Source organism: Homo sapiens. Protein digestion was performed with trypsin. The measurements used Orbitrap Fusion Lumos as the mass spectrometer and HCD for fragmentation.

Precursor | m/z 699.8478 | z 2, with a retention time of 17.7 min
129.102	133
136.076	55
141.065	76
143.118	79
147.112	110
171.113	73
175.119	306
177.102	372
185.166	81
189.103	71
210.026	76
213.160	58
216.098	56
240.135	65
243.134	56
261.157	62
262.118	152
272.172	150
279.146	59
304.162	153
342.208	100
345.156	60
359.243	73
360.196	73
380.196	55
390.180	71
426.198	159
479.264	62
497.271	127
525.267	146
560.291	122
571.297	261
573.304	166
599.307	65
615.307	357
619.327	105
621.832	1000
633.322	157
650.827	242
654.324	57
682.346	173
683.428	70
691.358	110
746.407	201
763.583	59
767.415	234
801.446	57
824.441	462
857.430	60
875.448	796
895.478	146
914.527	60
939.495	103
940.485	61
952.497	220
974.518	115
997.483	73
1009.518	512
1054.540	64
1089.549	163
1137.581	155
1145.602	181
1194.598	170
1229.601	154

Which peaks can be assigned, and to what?
y1 = 175.119; a1 = 177.102; b2 = 262.118; y2 = 272.172; b3 = 390.180; y6 = 571.297; y8 = 767.415; y9 = 824.441; y10 = 895.478; y11 = 952.497; y12 = 1009.518; y13 = 1137.581; y14 = 1194.598

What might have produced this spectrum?
[+57.0215]-FGQGGAGPVGGQGPR
Est. probability: 85%

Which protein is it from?
Splicing factor, proline- and glutamine-rich (SFPQ, P23246), residues 667 to 681.

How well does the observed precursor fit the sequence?
Expected m/z 699.8473; deviation +0.7 ppm.

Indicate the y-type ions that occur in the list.
y1, y2, y6, y8, y9, y10, y11, y12, y13 and y14.